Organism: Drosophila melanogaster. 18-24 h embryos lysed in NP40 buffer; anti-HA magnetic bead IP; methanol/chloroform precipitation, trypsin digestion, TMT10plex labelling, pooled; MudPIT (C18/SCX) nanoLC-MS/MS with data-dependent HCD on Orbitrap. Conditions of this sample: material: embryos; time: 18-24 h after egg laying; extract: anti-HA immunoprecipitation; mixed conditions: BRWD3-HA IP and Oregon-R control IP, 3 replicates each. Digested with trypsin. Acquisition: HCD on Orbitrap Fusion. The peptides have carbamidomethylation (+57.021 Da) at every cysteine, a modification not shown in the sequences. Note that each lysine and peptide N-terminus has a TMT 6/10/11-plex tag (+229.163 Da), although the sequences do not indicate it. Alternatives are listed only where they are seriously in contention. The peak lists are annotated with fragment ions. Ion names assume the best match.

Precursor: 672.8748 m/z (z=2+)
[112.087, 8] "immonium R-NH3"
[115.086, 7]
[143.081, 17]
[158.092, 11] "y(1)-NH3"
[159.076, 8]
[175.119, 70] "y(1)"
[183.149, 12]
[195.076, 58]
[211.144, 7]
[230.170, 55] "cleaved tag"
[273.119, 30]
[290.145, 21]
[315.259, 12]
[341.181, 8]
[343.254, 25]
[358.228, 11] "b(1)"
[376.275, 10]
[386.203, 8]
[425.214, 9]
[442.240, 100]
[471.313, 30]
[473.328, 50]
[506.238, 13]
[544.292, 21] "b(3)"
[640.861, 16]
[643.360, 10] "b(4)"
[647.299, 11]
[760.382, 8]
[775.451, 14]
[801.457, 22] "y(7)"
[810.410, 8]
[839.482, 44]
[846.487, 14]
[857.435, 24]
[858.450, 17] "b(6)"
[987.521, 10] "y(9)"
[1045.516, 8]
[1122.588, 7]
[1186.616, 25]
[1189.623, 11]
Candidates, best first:
1) QADVSQLAQR: 0.99
Calculated mass: 1343.7360 Da
Error: -0.7 ppm
Bonds covered: 5 of 9
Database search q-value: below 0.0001
Protein match: RT03535p (TwdlQ, Q9VBC8)
Residues: 143-152
Observed mass: 1343.735 Da
Order not fixed by the main ion series: A2-D3, S5-Q6, L7-Q9